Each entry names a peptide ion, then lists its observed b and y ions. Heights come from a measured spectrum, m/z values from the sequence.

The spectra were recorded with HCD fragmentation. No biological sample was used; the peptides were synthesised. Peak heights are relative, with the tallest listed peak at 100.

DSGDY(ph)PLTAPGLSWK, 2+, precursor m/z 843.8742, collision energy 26
1069.604 / 100 = y(10)+
687.382 / 83 = y(6)+
618.144 / 52 = b(5)+
758.420 / 52 = y(7)+
859.467 / 25 = y(8)+
1000.366 / 21 = b(9)+
375.115 / 16 = b(4)+
420.224 / 16 = y(3)+
656.820 / 10 = y(11)++
742.845 / 10 = y(13)++
929.329 / 10 = b(8)+
535.306 / 6 = y(10)++
147.113 / 5 = y(1)+
333.192 / 5 = y(2)+
828.281 / 4 = b(7)+
972.551 / 4 = y(9)+
203.066 / 3 = b(2)+

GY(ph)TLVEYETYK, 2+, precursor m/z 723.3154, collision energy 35
402.106 / 100 = b(3)+
301.058 / 78 = b(2)+
832.372 / 53 = y(6)+
931.441 / 50 = y(7)+
411.224 / 37 = y(3)+
703.330 / 35 = y(5)+
310.176 / 26 = y(2)+
147.113 / 18 = y(1)+
540.266 / 18 = y(4)+
1044.525 / 16 = y(8)+
1145.573 / 13 = y(9)+
515.190 / 9 = b(4)+
614.259 / 2 = b(5)+

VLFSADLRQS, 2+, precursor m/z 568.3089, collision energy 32
923.458 / 100 = y(8)+
776.390 / 67 = y(7)+
213.160 / 32 = b(2)+
689.358 / 28 = y(6)+
503.294 / 24 = y(4)+
618.321 / 17 = y(5)+
1036.542 / 8 = y(9)+
390.210 / 5 = y(3)+
360.228 / 2 = b(3)+
462.233 / 2 = y(8)++

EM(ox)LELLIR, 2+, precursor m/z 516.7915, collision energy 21
756.498 / 100 = y(6)+
401.287 / 99 = y(3)+
514.371 / 99 = y(4)+
643.414 / 84 = y(5)+
288.203 / 65 = y(2)+
175.119 / 49 = y(1)+
277.085 / 27 = b(2)+
378.753 / 19 = y(6)++
452.270 / 10 = y(7)++
390.169 / 8 = b(3)+
519.212 / 4 = b(4)+
632.296 / 3 = b(5)+
745.380 / 3 = b(6)+
858.464 / 1 = b(7)+

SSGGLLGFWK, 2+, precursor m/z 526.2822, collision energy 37
333.192 / 100 = y(2)+
537.282 / 91 = y(4)+
650.366 / 64 = y(5)+
877.493 / 55 = y(8)+
175.071 / 44 = b(2)+
147.113 / 28 = y(1)+
480.261 / 27 = y(3)+
289.114 / 20 = b(4)+
820.472 / 20 = y(7)+
763.450 / 11 = y(6)+
402.198 / 7 = b(5)+
964.525 / 7 = y(9)+
232.093 / 2 = b(3)+
325.687 / 1 = y(5)++

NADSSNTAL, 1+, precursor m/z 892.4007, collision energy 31
186.087 / 100 = b(2)+
690.269 / 51 = b(7)+
388.146 / 47 = b(4)+
301.114 / 46 = b(3)+
475.178 / 20 = b(5)+
589.221 / 18 = b(6)+
761.306 / 17 = b(8)+
203.139 / 10 = y(2)+

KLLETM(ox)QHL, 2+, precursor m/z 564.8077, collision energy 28
887.429 / 100 = y(7)+
499.260 / 51 = b(8)++
1000.513 / 48 = y(8)+
774.345 / 39 = y(6)+
645.302 / 33 = y(5)+
269.161 / 31 = y(2)+
242.186 / 24 = b(2)+
355.270 / 16 = b(3)+
860.455 / 14 = b(7)+
484.313 / 10 = b(4)+
544.255 / 8 = y(4)+
397.219 / 6 = y(3)+
732.396 / 5 = b(6)+
500.760 / 4 = y(8)++
997.514 / 4 = b(8)+
444.218 / 2 = y(7)++
585.361 / 2 = b(5)+

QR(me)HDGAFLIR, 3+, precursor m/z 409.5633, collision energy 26
548.355 / 100 = y(4)+
401.287 / 84 = y(3)+
304.649 / 63 = b(5)++
676.414 / 50 = y(6)+
288.203 / 48 = y(2)+
340.167 / 39 = b(6)++
276.138 / 30 = b(4)++
619.393 / 27 = y(5)+
679.327 / 26 = b(6)+
175.119 / 24 = y(1)+
791.441 / 17 = y(7)+
274.681 / 16 = y(4)++
413.701 / 15 = b(7)++
436.242 / 14 = b(3)+
218.624 / 13 = b(3)++
464.754 / 13 = y(8)++
608.290 / 10 = b(5)+
299.183 / 9 = b(2)+
549.812 / 9 = y(9)++
826.395 / 7 = b(7)+
470.243 / 5 = b(8)++
551.268 / 5 = b(4)+
201.147 / 4 = y(3)++
939.480 / 1 = b(8)+

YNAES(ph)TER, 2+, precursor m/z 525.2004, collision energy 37
175.119 / 100 = y(1)+
278.114 / 95 = b(2)+
405.209 / 37 = y(3)+
572.208 / 20 = y(4)+
349.151 / 19 = b(3)+
304.162 / 14 = y(2)+
386.647 / 9 = y(6)++

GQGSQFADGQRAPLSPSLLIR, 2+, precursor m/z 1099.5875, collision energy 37
704.425 / 100 = y(13)++
175.119 / 32 = y(1)+
995.625 / 25 = y(9)+
1066.662 / 16 = y(10)+
698.456 / 14 = y(6)+
186.087 / 10 = b(2)+
785.488 / 7 = y(7)+
1132.513 / 5 = b(11)+
243.109 / 4 = b(3)+
288.203 / 4 = y(2)+
401.287 / 4 = y(3)+
330.141 / 3 = b(4)+
1203.550 / 3 = b(12)+
1500.719 / 3 = b(15)+
458.199 / 2 = b(5)+
514.371 / 2 = y(4)+
605.268 / 2 = b(6)+
611.885 / 2 = y(11)++
791.332 / 2 = b(8)+
898.572 / 2 = y(8)+
1413.687 / 2 = b(14)+
601.403 / 1 = y(5)+
797.457 / 1 = y(15)++
870.991 / 1 = y(16)++
1407.843 / 1 = y(13)+

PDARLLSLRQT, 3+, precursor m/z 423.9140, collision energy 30
586.841 / 100 = y(10)++
529.327 / 43 = y(9)++
604.341 / 13 = y(5)+
120.066 / 6 = y(1)+
213.087 / 4 = b(2)+
220.616 / 3 = b(4)++
404.225 / 3 = y(3)+
517.309 / 3 = y(4)+
553.309 / 3 = b(5)+
717.425 / 3 = y(6)+
277.158 / 2 = b(5)++
333.700 / 2 = b(6)++
440.225 / 2 = b(4)+
830.509 / 2 = y(7)+
493.809 / 1 = y(8)++
511.809 / 1 = b(9)++

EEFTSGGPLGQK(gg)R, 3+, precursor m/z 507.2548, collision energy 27
507.278 / 100 = y(9)++
602.337 / 98 = y(4)+
557.802 / 68 = y(10)++
406.741 / 49 = y(6)++
463.762 / 43 = y(8)++
631.336 / 43 = y(11)++
435.251 / 35 = y(7)++
545.315 / 20 = y(3)+
715.421 / 18 = y(5)+
812.474 / 16 = y(6)+
259.092 / 14 = b(2)+
417.257 / 11 = y(2)+
708.284 / 11 = b(7)+
926.517 / 10 = y(8)+
1013.549 / 10 = y(9)+
301.672 / 8 = y(4)++
869.495 / 8 = y(7)+
175.119 / 7 = y(1)+
273.161 / 4 = y(3)++
695.857 / 3 = y(12)++

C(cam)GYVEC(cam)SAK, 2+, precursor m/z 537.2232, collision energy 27
693.324 / 100 = y(6)+
594.255 / 75 = y(5)+
381.123 / 73 = b(3)+
856.387 / 64 = y(7)+
218.059 / 56 = b(2)+
913.408 / 39 = y(8)+
465.213 / 26 = y(4)+
147.113 / 12 = y(1)+
480.191 / 10 = b(4)+
305.182 / 8 = y(3)+
428.697 / 7 = y(7)++
609.234 / 5 = b(5)+
218.150 / 4 = y(2)+
347.165 / 2 = y(6)++

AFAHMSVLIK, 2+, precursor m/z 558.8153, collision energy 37
147.113 / 100 = y(1)+
414.244 / 62 = y(7)++
219.113 / 50 = b(2)+
744.350 / 48 = b(7)+
260.197 / 44 = y(2)+
645.281 / 39 = b(6)+
690.422 / 35 = y(6)+
559.381 / 32 = y(5)+
427.209 / 31 = b(4)+
857.434 / 27 = b(8)+
558.249 / 23 = b(5)+
827.481 / 21 = y(7)+
898.518 / 18 = y(8)+
449.763 / 17 = y(8)++
373.281 / 12 = y(3)+
523.297 / 9 = y(9)++
472.349 / 4 = y(4)+
290.150 / 2 = b(3)+